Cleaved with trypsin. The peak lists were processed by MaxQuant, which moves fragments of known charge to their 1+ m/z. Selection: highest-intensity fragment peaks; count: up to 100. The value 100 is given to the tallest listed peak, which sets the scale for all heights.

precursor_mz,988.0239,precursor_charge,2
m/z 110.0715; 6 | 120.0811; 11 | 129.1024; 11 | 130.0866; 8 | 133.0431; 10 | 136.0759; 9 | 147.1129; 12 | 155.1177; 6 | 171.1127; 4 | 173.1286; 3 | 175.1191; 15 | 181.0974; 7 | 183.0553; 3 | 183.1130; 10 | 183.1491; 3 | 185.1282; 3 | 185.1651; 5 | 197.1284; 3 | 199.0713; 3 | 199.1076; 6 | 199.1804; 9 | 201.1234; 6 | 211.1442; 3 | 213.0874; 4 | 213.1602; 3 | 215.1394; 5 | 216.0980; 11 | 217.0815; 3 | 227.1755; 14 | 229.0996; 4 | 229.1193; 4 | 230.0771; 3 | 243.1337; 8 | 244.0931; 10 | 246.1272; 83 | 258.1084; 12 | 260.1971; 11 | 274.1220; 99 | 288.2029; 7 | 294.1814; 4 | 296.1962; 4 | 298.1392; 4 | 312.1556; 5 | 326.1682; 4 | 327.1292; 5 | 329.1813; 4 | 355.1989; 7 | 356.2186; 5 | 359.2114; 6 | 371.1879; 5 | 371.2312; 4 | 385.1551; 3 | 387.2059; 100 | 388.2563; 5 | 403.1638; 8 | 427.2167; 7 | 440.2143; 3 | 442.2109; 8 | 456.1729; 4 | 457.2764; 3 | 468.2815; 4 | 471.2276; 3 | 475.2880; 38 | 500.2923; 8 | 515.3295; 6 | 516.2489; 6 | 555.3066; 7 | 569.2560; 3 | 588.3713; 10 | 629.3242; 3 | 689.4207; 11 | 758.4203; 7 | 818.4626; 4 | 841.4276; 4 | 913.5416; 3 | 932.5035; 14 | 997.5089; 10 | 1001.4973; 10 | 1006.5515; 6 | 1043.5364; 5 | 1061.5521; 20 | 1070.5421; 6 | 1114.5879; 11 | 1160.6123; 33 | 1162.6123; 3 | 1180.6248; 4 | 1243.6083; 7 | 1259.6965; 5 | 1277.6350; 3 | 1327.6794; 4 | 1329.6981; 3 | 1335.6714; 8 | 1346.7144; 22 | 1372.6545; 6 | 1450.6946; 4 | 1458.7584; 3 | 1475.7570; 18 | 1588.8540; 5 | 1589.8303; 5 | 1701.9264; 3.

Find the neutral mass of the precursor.
The m/z less the proton mass (1.00728), all multiplied by 2, is 1974.033 Da.

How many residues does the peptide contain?
Residues: 17.

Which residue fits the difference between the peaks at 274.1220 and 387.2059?
The gap comes to 113.0839. The residue that fits is leucine or isoleucine (L/I), residue mass 113.0841.

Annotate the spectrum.
y1-H2O at 129.1024, y1-NH3 at 130.0866, a1 at 133.0431, y1 at 147.1129, internal IS-CO at 173.1286, internal IS-H2O at 183.1130, internal TI-H2O at 197.1284, internal ES-H2O at 199.0713, internal LL-CO at 199.1804, internal IS at 201.1234, internal TI at 215.1394, internal SQ at 216.0980, internal ES at 217.0815, internal LL at 227.1755, internal VE at 229.1193, internal LE at 243.1337, internal EN at 244.0931, a2 at 246.1272, y2 at 260.1971, b2 at 274.1220, internal ISQ at 329.1813, internal LLE at 356.2186, a3 at 359.2114, y3-NH3 at 371.2312, b3 at 387.2059, y3 at 388.2563, y4-H2O at 457.2764, y4 at 475.2880, b4 at 500.2923, y5 at 588.3713, y6 at 689.4207, y7 at 818.4626, y8 at 932.5035, b9 at 1043.5364, y9 at 1061.5521, y10 at 1160.6123, y11 at 1259.6965, y12-NH3 at 1329.6981, y12 at 1346.7144, y13 at 1475.7570, y14 at 1588.8540, y15 at 1701.9264

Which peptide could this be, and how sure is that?
C(cam)LLLESVVENETISQIK
Probability: 0.99